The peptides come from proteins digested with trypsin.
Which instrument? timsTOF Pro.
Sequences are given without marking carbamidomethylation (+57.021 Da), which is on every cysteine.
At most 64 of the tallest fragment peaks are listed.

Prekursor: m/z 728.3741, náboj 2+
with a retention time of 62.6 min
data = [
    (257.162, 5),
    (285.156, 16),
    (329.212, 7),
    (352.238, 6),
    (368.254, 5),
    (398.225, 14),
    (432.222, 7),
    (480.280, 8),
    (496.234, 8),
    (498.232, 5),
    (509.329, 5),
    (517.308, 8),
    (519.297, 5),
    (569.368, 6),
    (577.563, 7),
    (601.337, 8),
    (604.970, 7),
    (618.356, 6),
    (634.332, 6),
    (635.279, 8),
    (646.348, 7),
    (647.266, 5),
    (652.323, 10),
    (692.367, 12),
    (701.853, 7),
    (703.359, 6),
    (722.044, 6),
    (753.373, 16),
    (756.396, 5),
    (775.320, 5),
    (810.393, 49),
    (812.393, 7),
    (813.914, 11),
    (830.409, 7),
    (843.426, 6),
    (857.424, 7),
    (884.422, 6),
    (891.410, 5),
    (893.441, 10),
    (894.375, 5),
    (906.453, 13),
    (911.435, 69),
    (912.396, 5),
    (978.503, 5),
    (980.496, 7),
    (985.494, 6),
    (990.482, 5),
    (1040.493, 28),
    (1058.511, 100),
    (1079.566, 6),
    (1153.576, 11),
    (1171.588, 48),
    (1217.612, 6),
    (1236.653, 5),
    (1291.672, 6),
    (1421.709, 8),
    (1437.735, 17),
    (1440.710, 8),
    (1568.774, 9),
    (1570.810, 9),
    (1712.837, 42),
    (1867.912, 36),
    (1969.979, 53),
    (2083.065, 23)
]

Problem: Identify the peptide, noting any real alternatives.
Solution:
  GNLIFTGTGDGYLK (prob. 99%)

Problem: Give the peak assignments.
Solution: {"257.162": "a3", "285.156": "b3", "480.280": "y4", "618.356": "a6", "634.332": "y12-NH3 2+", "646.348": "b6", "652.323": "y6", "703.359": "b7", "753.373": "y7", "810.393": "y8", "843.426": "b9-H2O", "893.441": "y9-H2O", "911.435": "y9", "1040.493": "y10-H2O", "1058.511": "y10", "1153.576": "y11-H2O", "1171.588": "y11"}
Another precursor seems to contribute: VITGVSGGEFGVVGKVEAYDAK, charge 3, m/z 728.04; its peaks: y4 496.234, y9 980.496, y10 1079.566, y15 1568.774, y17 1712.837, y20 1969.979, y21 2083.065